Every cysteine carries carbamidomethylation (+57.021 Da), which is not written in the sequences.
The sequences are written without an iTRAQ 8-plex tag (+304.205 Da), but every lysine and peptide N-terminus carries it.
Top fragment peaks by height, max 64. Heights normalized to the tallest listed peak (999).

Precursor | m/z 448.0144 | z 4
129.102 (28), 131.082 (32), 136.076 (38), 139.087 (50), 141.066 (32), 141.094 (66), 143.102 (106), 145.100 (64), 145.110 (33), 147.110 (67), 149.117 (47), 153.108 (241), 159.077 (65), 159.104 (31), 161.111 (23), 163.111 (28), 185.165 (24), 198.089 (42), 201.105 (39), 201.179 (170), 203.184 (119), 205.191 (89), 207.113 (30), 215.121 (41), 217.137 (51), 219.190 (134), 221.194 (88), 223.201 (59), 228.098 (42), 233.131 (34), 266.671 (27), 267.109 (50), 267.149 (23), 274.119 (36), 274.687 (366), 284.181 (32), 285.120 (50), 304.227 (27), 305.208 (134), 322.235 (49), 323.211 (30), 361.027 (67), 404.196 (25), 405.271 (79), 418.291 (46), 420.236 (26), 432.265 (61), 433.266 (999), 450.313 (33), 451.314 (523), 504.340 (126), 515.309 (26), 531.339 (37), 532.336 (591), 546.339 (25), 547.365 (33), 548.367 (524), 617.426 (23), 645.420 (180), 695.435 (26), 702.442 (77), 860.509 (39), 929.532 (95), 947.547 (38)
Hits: {"QVIGTGSFFPK": "99%"}
Elemental formula: C70[13C]14H133N19[15N]2O21
Theoretical neutral mass: 1788.0395 Da
Precursor error: -6.2 ppm
Intensity explained: 62%
Backbone bonds with an ion: 9 of 10
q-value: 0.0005
Measured neutral mass: 1788.028 Da
Assignments:
internal-GT-CO	131.08
internal-GT-H2O	141.07
internal-GT	159.08
y2 2+	274.69
whole tag	305.21
a1	405.27
b1	433.27
y1	451.31
a2	504.34
b2-NH3	515.31
y2-NH3	531.34
b2	532.34
y2	548.37
a3	617.43
b3	645.42
y3	695.44
b4	702.44
b6	860.51
y5	929.53
b7	947.55

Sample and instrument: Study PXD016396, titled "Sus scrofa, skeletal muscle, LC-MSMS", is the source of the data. Taxon: Sus scrofa domesticus. Recorded for this sample: run type: fraction series; strain: Duroc x Landrace x Large White crossbred; material: longissimus dorsi skeletal muscle; multiplexed diets: control (1.31% lysine), lysine deficiency (0.83% lysine), lysine rescue, pooled reference; fraction: 10. Enzyme used for proteolysis: trypsin. Measured on Orbitrap Fusion (HCD).